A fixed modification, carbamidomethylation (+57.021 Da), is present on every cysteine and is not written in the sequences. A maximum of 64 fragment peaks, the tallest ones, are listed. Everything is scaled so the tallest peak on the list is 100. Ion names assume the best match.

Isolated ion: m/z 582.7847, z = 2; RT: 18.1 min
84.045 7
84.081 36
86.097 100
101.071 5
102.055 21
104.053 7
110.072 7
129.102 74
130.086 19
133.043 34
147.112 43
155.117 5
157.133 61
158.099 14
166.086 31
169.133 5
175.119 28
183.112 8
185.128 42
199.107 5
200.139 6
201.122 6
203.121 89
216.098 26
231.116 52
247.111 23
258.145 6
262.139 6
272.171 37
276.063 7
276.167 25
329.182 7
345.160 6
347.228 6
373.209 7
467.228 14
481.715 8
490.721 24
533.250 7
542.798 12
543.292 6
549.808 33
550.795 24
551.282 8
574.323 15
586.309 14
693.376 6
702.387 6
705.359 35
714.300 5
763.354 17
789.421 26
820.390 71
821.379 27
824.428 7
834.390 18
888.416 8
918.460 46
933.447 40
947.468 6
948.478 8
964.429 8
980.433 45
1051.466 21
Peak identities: {"84.045": "E-H2O immonium", "84.081": "K-NH3 immonium", "86.097": "L/I immonium", "101.071": "Q immonium", "102.055": "E immonium", "129.102": "y1-H2O", "130.086": "y1-NH3", "133.043": "C(cam) immonium", "147.112": "y1", "157.133": "a2", "185.128": "b2", "329.182": "internal QTV", "345.160": "b3", "347.228": "y3", "481.715": "y8-H2O 2+", "490.721": "y8 2+", "980.433": "y8", "1051.466": "y9"}
ID: LACDTEQTVK (99%)
Formula: C47H81N13O19S; Monoisotopic mass: 1163.5492 Da; Share of listed intensity explained: 39%; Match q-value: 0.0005; Order not fixed by the main ion series: D4-Q7, T8-V9

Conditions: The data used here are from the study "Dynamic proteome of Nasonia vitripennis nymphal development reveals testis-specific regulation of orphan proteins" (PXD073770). The biological material was derived from Nasonia vitripennis. Protease: trypsin. Instrument for these spectra: Q Exactive HF.